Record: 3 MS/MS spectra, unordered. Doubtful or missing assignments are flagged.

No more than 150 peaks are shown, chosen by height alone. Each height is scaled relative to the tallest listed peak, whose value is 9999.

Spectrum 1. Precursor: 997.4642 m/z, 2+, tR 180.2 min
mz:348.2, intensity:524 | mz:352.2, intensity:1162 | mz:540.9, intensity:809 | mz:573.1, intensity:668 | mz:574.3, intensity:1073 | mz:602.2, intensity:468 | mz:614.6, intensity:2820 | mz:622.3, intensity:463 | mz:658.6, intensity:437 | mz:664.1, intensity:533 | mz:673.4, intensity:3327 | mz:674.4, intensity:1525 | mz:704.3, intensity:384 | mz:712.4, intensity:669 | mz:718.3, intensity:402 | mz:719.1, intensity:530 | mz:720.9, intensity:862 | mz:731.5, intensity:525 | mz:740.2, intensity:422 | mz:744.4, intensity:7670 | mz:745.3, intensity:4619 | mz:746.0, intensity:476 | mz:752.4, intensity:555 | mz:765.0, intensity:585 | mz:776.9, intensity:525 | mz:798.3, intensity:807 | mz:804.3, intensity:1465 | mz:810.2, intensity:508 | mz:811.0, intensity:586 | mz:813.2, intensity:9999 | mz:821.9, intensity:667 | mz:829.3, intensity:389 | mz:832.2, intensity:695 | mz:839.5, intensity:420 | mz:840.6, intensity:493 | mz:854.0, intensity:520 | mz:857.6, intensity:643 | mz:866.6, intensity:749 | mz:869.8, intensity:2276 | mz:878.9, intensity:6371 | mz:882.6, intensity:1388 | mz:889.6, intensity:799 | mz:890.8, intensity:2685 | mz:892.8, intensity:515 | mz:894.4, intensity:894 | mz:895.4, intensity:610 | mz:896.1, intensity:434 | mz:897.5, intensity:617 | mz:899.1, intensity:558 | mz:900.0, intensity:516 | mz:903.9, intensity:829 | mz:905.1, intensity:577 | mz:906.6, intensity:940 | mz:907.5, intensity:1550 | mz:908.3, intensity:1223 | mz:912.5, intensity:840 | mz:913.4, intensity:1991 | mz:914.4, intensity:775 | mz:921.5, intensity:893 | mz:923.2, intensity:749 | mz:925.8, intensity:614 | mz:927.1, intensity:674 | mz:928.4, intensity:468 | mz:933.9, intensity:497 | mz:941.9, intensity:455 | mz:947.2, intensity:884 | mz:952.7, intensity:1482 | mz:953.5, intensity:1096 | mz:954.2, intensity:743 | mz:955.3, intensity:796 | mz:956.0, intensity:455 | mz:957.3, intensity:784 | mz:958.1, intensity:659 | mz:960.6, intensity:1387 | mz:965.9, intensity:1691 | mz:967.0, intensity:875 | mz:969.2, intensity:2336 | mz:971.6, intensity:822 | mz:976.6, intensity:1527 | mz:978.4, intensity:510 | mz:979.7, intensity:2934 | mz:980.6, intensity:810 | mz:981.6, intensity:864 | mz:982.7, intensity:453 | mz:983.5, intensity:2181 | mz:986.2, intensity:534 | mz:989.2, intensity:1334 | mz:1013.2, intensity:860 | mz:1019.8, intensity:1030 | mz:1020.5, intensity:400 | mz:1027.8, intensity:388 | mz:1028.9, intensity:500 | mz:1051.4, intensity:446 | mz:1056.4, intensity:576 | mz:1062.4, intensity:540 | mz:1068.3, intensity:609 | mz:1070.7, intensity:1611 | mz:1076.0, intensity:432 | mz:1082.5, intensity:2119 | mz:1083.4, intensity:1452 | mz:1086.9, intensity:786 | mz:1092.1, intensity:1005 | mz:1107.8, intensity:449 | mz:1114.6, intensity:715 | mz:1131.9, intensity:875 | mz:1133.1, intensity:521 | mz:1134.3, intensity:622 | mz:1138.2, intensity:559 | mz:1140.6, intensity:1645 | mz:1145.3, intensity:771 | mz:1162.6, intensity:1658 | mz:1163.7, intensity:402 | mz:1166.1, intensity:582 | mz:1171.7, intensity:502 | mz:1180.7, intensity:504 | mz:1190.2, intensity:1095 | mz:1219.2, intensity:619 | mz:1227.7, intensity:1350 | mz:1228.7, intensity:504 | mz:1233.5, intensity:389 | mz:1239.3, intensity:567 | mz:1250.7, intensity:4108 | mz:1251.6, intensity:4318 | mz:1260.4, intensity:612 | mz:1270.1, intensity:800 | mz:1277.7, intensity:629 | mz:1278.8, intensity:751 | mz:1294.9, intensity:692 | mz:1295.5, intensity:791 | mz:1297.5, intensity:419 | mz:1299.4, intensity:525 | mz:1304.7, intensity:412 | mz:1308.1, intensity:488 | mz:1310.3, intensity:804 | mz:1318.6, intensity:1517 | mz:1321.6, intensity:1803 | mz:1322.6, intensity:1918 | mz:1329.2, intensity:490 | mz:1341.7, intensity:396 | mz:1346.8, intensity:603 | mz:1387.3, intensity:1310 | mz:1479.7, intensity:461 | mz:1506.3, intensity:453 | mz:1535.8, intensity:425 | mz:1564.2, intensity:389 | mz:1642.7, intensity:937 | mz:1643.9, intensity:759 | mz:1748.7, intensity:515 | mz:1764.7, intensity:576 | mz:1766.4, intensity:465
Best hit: [TMT6plex]-QTDVAPASYDDSYLGY
Reliability: 75%
Not ruled out: something else (confidence 25%)
Measured neutral mass: 1992.914 Da
Peak identities:
352.2 → y3
602.2 → y5
1082.5 → y9
1250.7 → y11
1321.6 → y12
1535.8 → y14
574.3 → b3
673.4 → b4
744.4 → b5
912.5 → b7
1162.6 → b9
1277.7 → b10
1479.7 → b12
1642.7 → b13
894.4 → b7-H2O
981.6 → b8-H2O
971.6 → a8
674.4 → b4 iso1
745.3 → b5 iso1
1083.4 → y9 iso1
1163.7 → b9 iso1
1643.9 → b13 iso1

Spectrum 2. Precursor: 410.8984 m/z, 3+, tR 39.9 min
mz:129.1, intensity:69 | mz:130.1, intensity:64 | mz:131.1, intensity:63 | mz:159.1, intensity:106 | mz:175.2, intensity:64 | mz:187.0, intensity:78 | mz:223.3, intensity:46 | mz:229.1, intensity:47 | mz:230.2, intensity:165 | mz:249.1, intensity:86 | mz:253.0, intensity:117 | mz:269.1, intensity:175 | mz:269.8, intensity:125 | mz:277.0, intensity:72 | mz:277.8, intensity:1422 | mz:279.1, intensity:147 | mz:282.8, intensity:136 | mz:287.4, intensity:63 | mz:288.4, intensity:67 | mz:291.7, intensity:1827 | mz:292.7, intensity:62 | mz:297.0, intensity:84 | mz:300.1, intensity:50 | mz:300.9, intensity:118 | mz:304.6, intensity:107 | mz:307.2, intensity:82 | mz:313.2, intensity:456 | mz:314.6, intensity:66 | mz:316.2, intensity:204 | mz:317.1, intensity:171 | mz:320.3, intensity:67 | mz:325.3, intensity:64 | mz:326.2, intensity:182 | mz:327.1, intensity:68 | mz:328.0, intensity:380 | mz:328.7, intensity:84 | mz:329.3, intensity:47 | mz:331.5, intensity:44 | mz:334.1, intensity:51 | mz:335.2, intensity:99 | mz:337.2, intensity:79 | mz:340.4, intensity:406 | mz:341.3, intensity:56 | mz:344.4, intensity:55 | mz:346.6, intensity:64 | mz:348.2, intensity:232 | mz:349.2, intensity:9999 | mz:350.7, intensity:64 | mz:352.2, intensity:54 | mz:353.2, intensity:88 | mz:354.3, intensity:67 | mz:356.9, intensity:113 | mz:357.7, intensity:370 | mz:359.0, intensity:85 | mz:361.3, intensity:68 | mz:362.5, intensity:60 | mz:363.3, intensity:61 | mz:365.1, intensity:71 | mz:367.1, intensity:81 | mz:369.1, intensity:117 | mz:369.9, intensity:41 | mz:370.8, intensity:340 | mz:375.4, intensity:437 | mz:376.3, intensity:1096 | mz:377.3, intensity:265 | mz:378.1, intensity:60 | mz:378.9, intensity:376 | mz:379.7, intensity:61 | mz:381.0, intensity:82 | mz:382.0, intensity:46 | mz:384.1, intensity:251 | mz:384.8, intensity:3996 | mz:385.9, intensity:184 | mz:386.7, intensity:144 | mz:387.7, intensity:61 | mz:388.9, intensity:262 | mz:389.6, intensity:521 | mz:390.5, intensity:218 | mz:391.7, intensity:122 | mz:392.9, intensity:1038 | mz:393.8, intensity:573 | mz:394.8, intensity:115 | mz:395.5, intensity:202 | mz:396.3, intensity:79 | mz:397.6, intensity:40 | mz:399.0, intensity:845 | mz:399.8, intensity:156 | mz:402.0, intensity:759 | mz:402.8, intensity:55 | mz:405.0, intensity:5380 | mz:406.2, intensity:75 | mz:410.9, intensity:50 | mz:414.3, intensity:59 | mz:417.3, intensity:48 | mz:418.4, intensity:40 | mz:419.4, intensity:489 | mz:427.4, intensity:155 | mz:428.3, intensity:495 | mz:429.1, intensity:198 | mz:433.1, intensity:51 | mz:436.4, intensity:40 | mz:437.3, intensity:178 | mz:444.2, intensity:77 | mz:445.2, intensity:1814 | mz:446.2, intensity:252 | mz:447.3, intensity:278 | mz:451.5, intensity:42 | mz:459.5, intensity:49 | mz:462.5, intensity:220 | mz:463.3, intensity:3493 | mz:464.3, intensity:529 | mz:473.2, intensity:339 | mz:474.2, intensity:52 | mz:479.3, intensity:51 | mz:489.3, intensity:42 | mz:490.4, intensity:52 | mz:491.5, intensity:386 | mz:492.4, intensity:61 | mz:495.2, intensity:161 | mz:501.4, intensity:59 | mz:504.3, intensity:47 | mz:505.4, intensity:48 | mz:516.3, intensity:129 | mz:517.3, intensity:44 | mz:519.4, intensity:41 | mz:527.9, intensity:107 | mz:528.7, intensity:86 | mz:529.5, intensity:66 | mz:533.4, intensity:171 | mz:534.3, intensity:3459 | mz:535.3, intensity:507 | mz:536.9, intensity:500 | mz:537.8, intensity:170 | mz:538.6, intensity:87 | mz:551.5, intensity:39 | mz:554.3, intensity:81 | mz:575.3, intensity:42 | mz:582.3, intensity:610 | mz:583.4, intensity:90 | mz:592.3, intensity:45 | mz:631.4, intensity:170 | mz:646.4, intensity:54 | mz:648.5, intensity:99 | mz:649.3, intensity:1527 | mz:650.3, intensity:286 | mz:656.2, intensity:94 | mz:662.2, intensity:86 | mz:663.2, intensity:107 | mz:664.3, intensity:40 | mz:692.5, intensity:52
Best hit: [TMT6plex]-SQHN[Deamidated]ASK[TMT6plex]
Reliability: 99%
Not ruled out: none
Molecular formula: C46[13C]8H89N13[15N]2O17; From protein: 7-dehydrocholesterol reductase (Dhcr7, Q9Z2Z8); Measured neutral mass: 1229.673 Da
Peak identities:
376.3 → y1
463.3 → y2
534.3 → y3
649.3 → y4
445.2 → b2
582.3 → b3
291.7 → b3^2
349.2 → b4^2
384.8 → b5^2
405.0 → parent-H2O^3
377.3 → y1 iso1
446.2 → b2 iso1
464.3 → y2 iso1
535.3 → y3 iso1
583.4 → b3 iso1
650.3 → y4 iso1

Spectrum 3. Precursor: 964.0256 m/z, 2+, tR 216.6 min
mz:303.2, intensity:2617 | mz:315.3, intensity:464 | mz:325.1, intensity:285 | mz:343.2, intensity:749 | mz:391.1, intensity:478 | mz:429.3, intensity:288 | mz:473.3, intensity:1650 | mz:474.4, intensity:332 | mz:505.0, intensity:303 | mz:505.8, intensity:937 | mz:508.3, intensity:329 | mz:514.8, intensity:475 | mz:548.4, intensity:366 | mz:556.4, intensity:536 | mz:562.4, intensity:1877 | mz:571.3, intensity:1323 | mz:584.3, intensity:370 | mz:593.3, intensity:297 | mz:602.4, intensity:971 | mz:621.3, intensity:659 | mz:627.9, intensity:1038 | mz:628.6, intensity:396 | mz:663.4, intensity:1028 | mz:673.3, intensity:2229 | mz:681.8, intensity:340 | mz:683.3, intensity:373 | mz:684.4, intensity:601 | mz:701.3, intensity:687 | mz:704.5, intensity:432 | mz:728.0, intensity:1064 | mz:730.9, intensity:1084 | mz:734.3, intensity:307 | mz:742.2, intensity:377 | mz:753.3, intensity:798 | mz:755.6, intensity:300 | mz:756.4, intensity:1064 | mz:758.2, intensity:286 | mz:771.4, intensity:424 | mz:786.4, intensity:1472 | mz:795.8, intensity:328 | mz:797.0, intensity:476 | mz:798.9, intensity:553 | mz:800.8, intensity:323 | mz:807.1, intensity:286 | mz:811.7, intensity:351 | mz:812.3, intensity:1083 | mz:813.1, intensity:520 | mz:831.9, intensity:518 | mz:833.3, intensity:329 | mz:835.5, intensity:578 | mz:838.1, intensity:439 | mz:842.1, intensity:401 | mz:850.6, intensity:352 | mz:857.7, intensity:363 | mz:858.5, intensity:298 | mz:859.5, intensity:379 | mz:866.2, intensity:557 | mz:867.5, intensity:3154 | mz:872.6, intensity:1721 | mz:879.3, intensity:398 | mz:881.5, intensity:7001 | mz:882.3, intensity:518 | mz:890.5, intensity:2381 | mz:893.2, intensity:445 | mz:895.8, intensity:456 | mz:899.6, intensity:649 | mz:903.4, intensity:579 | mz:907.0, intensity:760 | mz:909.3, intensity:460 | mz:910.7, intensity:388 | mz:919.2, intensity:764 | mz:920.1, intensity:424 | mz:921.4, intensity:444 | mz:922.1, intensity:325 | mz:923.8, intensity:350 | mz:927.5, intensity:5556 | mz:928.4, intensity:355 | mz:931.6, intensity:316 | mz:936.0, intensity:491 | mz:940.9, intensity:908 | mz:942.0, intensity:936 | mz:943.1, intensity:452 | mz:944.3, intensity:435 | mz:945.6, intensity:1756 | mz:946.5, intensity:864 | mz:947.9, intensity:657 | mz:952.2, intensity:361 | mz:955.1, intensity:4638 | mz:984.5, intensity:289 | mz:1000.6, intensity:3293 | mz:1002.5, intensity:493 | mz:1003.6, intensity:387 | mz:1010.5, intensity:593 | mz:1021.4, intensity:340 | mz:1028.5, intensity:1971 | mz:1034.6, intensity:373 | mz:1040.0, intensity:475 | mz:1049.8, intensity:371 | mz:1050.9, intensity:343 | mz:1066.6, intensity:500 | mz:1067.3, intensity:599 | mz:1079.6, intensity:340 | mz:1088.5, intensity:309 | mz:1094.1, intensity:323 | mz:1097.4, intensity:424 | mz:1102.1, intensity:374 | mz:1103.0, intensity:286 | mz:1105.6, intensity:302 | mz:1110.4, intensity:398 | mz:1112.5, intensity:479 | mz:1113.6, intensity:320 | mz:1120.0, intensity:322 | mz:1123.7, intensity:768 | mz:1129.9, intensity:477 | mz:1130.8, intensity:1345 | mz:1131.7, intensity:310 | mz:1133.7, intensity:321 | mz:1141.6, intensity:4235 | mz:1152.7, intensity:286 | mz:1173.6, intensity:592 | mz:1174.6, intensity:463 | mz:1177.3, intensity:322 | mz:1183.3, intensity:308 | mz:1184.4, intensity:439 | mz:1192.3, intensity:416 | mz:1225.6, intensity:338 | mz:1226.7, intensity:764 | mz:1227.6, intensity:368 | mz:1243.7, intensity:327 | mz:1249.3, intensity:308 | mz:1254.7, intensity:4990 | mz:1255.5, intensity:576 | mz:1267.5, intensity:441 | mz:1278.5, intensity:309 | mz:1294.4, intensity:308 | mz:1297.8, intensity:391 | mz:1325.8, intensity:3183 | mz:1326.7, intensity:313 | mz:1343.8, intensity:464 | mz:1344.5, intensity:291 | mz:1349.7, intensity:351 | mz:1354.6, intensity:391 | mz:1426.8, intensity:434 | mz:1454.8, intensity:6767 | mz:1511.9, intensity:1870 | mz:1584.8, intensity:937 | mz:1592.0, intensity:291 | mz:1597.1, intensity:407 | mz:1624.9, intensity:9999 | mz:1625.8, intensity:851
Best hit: [TMT6plex]-IGGVQQDTILAEGLHF
Reliability: 99%
Not ruled out: none
Molecular formula: C84[13C]4H140N21[15N]O26; From protein: Prohibitin-2 (Phb2, Q5XIH7); Measured neutral mass: 1926.037 Da
Peak identities:
303.2 → y2
473.3 → y4
602.4 → y5
673.3 → y6
786.4 → y7
1000.6 → y9
1243.7 → y11
1584.8 → y15
343.2 → b1
556.4 → b4
684.4 → b5
812.3 → b6
927.5 → b7
1028.5 → b8
1141.6 → b9
1254.7 → b10
1325.8 → b11
1454.8 → b12
1511.9 → b13
1624.9 → b14
584.3 → y5-H2O
1225.6 → y11-H2O
1354.6 → y12-NH3
1123.7 → b9-H2O
315.3 → a1
429.3 → a3
881.5 → b15^2 or y8-H2O
955.1 → parent-H2O^2
474.4 → y4 iso1
928.4 → b7 iso1
1326.7 → b11 iso1
1625.8 → b14 iso1

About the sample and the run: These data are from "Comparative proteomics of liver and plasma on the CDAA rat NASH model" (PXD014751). Sample origin: Rattus norvegicus. Sample details: strain: Han Wistar (RjHan:WI); time: 12 weeks on diet; diet: CDAA and CSAA animals mixed in one TMT plex. Proteolysis: trypsin. Spectra from Orbitrap Fusion Lumos, fragmentation method CID. Fragment m/z values are accurate only to about 0.5.